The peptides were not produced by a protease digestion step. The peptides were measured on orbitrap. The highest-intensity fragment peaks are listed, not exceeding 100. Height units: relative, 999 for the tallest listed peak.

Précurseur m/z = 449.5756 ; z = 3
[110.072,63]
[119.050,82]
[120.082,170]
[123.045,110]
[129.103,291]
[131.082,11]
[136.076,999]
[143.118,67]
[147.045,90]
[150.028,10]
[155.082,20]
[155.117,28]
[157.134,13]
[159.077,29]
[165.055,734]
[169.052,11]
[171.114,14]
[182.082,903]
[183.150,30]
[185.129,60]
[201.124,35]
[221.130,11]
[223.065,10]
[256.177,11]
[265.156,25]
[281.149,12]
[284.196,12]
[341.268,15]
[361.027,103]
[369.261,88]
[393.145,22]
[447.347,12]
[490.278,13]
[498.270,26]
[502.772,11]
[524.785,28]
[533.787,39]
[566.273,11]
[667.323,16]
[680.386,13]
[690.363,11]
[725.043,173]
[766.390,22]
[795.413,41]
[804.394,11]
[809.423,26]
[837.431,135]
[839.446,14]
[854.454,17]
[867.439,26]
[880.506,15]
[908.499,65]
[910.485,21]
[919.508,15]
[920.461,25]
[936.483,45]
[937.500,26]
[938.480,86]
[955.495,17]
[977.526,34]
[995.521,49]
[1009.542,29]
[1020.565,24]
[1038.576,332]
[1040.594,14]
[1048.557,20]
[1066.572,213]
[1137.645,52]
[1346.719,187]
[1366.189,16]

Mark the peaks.
- immonium F, 120.082
- internal-SA-CO, 131.082
- immonium Y, 136.076
- internal-AV-CO, 143.118
- internal-SA, 159.077
- internal-AV, 171.114
- y1, 182.082
- internal-LS, 201.124
- y2, 281.149
- b8++, 498.270
- b9-H2O++, 524.785
- b9++, 533.787
- internal-FFRD, 566.273
- y6, 667.323
- b5, 680.386
- b6, 795.413
- a7, 880.506
- b7, 908.499
- b8-H2O, 977.526
- b8, 995.521
- a9, 1038.576
- b9-H2O, 1048.557
- b9, 1066.572

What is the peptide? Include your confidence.
KTFFRDLSAVY
Confidence in the match: almost certain, 99%

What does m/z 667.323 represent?
m/z 667.323 is due to y6, that is, the last 6 residues (DLSAVY), charge 1+.

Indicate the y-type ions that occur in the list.
y1, y2 and y6.